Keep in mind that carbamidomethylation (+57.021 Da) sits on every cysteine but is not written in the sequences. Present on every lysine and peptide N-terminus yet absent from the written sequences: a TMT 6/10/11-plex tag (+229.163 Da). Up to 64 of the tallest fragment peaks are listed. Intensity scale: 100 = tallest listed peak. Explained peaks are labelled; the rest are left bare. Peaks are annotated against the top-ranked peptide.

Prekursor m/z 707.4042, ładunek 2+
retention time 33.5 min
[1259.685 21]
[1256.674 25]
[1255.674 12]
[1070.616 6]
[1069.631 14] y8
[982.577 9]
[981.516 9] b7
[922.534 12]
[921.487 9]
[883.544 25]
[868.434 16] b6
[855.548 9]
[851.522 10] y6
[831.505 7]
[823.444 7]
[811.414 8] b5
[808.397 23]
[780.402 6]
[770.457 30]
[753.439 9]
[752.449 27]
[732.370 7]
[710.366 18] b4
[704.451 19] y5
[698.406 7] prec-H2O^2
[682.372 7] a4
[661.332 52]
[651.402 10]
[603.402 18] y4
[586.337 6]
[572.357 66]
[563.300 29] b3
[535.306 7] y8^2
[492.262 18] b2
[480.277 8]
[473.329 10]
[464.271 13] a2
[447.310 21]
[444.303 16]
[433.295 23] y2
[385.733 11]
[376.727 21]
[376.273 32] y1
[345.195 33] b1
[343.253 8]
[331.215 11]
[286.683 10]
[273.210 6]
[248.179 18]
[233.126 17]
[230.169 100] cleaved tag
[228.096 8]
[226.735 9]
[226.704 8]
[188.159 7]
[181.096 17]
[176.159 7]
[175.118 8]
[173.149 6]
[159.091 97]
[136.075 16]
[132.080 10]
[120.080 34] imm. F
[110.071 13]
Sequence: DFAFTGLGK, probability 99%
PTMs: only the fixed ones; Intensity explained: 36%; Cleavages seen: 8 of 8; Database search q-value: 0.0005; Protein match: Germin-like protein (AXX17_At5g20590, A0A178UHR1); Protein positions: 51-59; Organism: Arabidopsis thaliana; Order not shown by the fragments: none

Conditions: The specimen is from Arabidopsis thaliana. Digestion of the proteins employed trypsin. Acquired on Q Exactive with HCD.